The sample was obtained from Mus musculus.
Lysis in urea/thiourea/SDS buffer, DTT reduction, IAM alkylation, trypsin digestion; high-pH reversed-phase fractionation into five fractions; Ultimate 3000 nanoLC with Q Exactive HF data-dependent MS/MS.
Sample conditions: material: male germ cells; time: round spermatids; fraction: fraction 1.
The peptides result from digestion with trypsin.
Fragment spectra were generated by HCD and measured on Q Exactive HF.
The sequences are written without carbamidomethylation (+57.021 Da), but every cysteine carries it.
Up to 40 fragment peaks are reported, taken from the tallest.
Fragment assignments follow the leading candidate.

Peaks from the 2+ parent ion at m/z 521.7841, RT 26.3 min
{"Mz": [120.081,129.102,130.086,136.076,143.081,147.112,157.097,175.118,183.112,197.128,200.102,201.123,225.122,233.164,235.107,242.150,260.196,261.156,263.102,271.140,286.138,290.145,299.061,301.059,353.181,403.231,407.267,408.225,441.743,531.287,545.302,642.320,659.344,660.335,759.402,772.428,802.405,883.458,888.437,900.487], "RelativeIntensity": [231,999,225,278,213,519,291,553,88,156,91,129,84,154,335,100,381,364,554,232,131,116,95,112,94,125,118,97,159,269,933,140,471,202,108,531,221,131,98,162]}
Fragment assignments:
ion	m/z
y1	175.118
y2	290.145
y3	403.231
y4	531.287
y5	659.344
y6	772.428
y7	900.487
b2	143.081
b3	271.140
y5-NH3	642.320
y7-NH3	883.458
y7-H2O^2	441.743
Best match: AAQLQQLDR [0.99]
PTMs: none; Matched intensity: 30%; Cleavages seen: 7 of 8; Taxon: Mus musculus; Observed mass: 1041.554 Da
Likely also present: GVEVDPSVSR [z=2] - b2 157.097, b3 286.138, y5 545.302, y7 759.402, y8 888.437